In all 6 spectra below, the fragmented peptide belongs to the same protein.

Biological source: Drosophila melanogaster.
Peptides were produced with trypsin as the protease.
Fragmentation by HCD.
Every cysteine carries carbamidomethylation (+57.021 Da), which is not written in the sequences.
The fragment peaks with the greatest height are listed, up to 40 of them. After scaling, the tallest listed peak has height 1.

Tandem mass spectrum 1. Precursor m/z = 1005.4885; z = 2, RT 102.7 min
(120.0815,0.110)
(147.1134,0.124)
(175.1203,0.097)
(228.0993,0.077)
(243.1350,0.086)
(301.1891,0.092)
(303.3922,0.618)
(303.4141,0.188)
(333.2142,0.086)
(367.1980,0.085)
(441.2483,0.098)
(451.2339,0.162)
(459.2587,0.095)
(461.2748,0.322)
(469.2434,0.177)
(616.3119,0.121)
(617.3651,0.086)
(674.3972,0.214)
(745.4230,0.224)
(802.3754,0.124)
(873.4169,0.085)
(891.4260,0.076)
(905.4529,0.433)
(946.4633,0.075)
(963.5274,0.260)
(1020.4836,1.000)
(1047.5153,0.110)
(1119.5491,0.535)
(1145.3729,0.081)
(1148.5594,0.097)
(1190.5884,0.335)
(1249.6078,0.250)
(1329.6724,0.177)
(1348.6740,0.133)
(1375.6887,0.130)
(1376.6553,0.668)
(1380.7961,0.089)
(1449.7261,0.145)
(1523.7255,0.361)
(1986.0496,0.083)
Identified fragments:
- 147.1134: y1
- 333.2142: y3
- 461.2748: y5
- 617.3651: y7
- 745.4230: y9
- 905.4529: y10
- 1020.4836: y11
- 1119.5491: y12
- 1190.5884: y13
- 1376.6553: y15
- 1523.7255: y16
- 891.4260: b10
- 228.0993: b3-H2O
- 469.2434: b6-H2O
- 616.3119: b7-H2O
- 802.3754: b9-H2O
- 873.4169: b10-H2O
- 120.0815: F immonium
Proposed peptide: GTSAGLFGEAVN[+0.9840]CAGGVGASVK - 99%

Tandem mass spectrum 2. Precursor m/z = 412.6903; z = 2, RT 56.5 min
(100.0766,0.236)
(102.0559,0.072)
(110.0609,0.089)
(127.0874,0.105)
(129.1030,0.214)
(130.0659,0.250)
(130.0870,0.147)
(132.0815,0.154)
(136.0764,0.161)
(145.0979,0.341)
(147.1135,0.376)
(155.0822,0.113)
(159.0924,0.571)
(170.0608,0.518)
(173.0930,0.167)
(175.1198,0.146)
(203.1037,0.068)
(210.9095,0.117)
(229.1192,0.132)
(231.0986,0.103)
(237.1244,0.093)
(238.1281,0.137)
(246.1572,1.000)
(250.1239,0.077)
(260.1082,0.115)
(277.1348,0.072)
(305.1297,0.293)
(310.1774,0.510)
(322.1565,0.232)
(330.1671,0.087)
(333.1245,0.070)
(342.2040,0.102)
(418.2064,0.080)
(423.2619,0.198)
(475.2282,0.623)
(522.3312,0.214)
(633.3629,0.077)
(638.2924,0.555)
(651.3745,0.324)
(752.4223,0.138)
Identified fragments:
- 175.1198: y1
- 246.1572: y2
- 418.2064: y4
- 475.2282: y5
- 638.2924: y6
- 322.1565: a2
- 136.0764: Y immonium
- 159.0924: W immonium
Proposed peptide: WYGGDAR - 99%

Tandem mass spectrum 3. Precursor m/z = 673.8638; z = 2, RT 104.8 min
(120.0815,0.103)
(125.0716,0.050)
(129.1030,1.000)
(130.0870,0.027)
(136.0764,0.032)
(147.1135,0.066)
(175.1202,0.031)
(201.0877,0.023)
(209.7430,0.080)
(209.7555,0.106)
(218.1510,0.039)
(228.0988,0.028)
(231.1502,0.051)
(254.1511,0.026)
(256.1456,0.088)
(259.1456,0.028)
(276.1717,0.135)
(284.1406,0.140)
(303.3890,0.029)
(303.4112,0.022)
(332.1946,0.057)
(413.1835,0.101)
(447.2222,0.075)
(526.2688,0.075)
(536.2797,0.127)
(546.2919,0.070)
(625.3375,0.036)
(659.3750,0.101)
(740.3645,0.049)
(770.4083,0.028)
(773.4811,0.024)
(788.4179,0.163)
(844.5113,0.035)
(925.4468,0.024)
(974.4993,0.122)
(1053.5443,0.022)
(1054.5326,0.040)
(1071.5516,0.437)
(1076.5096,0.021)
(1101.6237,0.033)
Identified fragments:
- 147.1135: y1
- 218.1510: y2
- 332.1946: y3
- 447.2222: y4
- 546.2919: y5
- 659.3750: y6
- 788.4179: y7
- 974.4993: y8
- 1071.5516: y9
- 536.2797: y9^2
- 276.1717: b2
- 129.1030: y1-H2O
- 130.0870: y1-NH3
- 770.4083: y7-H2O
- 1053.5443: y9-H2O
- 1054.5326: y9-NH3
- 259.1456: b2-NH3
- 256.1456: PW-CO internal
- 284.1406: PW internal
- 413.1835: PWE internal
- 526.2688: PWEL internal
- 625.3375: PWELV internal
- 740.3645: PWELVD internal
- 120.0815: F immonium
Proposed peptide: FKPWELVDNAK - 99%

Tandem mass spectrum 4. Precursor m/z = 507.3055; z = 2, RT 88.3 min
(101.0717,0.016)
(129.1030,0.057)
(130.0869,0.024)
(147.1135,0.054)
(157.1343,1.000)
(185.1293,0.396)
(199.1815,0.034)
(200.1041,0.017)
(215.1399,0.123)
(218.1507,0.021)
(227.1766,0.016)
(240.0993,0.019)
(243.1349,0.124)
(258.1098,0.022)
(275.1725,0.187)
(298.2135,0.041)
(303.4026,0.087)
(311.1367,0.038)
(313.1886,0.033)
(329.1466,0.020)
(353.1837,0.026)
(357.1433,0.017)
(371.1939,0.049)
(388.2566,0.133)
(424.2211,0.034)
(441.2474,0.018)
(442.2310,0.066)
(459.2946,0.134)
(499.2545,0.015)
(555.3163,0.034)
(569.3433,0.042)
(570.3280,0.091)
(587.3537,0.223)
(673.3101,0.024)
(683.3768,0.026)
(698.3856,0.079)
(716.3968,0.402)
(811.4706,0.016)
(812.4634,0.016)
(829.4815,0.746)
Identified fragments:
- 147.1135: y1
- 218.1507: y2
- 275.1725: y3
- 388.2566: y4
- 459.2946: y5
- 587.3537: y6
- 716.3968: y7
- 829.4815: y8
- 185.1293: b2
- 298.2135: b3
- 555.3163: b5
- 129.1030: y1-H2O
- 130.0869: y1-NH3
- 570.3280: y6-NH3
- 698.3856: y7-H2O
- 811.4706: y8-H2O
- 157.1343: a2
- 199.1815: IL-CO internal
- 200.1041: QA internal
- 215.1399: LE-CO internal
- 227.1766: IL internal
- 240.0993: EQ-H2O internal
- 243.1349: LE internal
- 258.1098: EQ internal
- 311.1367: EQA-H2O internal
- 313.1886: QAL internal
- 329.1466: EQA internal
- 353.1837: LEQ-H2O internal
- 371.1939: LEQ internal
- 442.2310: LEQA internal
- 101.0717: Q immonium
Proposed peptide: AILEQALGAK - 99%

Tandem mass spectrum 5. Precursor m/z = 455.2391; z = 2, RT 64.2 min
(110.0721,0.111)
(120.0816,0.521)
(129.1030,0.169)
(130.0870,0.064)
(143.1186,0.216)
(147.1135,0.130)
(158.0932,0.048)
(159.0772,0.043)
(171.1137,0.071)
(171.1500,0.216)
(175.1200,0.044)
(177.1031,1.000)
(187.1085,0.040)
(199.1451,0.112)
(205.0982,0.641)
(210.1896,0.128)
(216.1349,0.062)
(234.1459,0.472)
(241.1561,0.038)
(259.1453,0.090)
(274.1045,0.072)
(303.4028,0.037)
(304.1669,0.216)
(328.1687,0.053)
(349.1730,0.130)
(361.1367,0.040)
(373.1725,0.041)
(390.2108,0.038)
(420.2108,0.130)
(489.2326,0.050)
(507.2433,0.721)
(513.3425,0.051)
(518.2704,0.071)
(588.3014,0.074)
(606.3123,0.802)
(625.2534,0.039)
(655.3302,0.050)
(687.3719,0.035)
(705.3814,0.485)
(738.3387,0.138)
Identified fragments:
- 147.1135: y1
- 234.1459: y2
- 349.1730: y3
- 420.2108: y4
- 507.2433: y5
- 606.3123: y6
- 705.3814: y7
- 205.0982: b2
- 304.1669: b3
- 129.1030: y1-H2O
- 130.0870: y1-NH3
- 216.1349: y2-H2O
- 489.2326: y5-H2O
- 588.3014: y6-H2O
- 687.3719: y7-H2O
- 177.1031: a2
- 159.0772: SA internal
- 171.1500: VV-CO internal
- 187.1085: VS internal
- 199.1451: VV internal
- 274.1045: SAD internal
- 361.1367: SADS internal
- 373.1725: VSAD internal
- 120.0816: F immonium
Proposed peptide: GFVVSADSK - 99%

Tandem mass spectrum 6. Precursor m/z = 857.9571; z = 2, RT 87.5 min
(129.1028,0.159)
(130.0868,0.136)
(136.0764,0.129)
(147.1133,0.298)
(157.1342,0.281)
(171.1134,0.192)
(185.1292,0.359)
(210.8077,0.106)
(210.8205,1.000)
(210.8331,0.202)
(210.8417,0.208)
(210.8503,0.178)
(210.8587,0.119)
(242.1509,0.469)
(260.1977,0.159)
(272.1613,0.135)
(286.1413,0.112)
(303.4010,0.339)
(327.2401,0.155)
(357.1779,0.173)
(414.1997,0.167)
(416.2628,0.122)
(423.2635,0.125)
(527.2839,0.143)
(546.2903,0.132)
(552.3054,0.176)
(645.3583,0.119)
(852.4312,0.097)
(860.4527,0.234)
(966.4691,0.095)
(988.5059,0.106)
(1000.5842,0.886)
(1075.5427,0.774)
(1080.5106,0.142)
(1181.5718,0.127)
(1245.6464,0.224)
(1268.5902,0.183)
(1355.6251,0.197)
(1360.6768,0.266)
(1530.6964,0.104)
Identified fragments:
- 147.1133: y1
- 546.2903: y5
- 645.3583: y6
- 860.4527: y8
- 988.5059: y9
- 1075.5427: y10
- 1245.6464: y12
- 1360.6768: y13
- 171.1134: b2
- 242.1509: b3
- 527.2839: b6
- 129.1028: y1-H2O
- 130.0868: y1-NH3
- 272.1613: y3-NH3
- 286.1413: IDG internal
- 357.1779: VQE internal
Proposed peptide: LGAIDGISQSQVQEAAK - 99%

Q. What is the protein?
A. AT02348p (UQCR-C2, Q9VV75).

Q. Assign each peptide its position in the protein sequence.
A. FKPWELVDNAK (139-149), WYGGDAR (242-248), AILEQALGAK (277-286), GTSAGLFGEAVNCAGGVGASVK (292-313), GFVVSADSK (326-334), LGAIDGISQSQVQEAAK (399-415).

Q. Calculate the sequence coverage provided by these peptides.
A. Of 440 residues, they cover 76 (17%).